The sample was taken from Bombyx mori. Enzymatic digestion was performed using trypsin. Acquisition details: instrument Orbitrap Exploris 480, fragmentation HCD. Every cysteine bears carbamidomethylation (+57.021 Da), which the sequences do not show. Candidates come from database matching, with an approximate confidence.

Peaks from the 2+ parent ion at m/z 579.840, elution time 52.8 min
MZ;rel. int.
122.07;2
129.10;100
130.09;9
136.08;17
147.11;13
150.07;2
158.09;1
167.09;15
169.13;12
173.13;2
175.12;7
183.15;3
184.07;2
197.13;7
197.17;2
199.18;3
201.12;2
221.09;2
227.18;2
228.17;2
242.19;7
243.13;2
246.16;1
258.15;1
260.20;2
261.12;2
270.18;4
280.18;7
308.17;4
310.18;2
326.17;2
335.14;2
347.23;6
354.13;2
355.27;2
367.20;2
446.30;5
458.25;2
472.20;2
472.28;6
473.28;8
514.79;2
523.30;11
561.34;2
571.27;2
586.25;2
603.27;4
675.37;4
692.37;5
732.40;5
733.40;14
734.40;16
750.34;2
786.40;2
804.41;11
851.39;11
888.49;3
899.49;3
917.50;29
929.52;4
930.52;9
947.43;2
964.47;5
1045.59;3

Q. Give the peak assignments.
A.
mz,ion
147.11,y_1+ +K
260.20,y_2+ +L
347.23,y_3+ +S
446.30,y_4+ +V
561.34,y_5+ +D
675.37,y_6+ +N
804.41,y_7+ +E
917.50,y_8+ +L
1045.59,y_9+ +K
523.30,y_9++
242.19,b_2+ +IK
355.27,b_3+ +L
899.49,b_8+
129.10,y_1-H2O+
130.09,y_1-NH3+
786.40,y_7-H2O+
514.79,y_9-NH3++
472.20,internal LEND

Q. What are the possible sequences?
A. {"IKLENDVSLK": "very strong, 99%"}

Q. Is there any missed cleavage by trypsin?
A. Missed after K2; count 1.

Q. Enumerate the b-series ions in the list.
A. b2, b3 and b8.

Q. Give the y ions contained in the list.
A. y1, y2, y3, y4, y5, y6, y7, y8 and y9.